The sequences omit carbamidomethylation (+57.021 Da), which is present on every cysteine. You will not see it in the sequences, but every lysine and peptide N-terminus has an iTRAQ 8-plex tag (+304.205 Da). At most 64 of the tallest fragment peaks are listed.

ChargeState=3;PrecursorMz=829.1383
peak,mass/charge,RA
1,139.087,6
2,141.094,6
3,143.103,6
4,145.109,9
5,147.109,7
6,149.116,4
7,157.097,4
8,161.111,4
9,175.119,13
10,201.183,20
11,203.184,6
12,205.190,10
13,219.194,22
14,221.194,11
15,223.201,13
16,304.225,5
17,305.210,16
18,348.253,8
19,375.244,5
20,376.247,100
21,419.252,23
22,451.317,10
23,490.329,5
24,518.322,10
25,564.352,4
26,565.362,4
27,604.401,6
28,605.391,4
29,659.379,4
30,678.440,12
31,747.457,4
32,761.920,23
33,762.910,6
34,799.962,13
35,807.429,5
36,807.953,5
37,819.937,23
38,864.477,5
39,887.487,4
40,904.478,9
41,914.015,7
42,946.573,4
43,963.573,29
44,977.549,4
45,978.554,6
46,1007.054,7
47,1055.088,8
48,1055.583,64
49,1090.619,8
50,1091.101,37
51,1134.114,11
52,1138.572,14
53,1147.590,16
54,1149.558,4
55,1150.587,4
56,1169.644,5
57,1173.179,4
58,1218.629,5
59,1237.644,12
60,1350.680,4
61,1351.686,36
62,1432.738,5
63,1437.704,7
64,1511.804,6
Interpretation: APWVEPLRGPN(+0.98)GLDINK
Probability correct: 95%
Mods: deamidation on N11 | Molecular formula: C99[13C]14H181N29[15N]2O31 | Theoretical neutral mass: 2484.3950 Da | Mass error: -0.8 ppm | Intensity explained: 41% | Residues whose order the peaks leave open: P6-N11, G12-D14
Annotation:
y1 451.317
y2 565.362
y3 678.440
y6 963.573
y12²⁺ 799.962
y13²⁺ 864.477
y14²⁺ 914.015
y15²⁺ 1007.054
y16²⁺ 1055.583
b1 376.247
b3 659.379
b5 887.487
b11²⁺ 761.920
b14²⁺ 904.478
a1 348.253
tag ion 305.210

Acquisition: The sample is from Phaeodactylum tricornutum. Recorded for this sample: material: cells. The digest was prepared with trypsin. The mass spectrometer used for acquisition was LTQ Orbitrap Velos.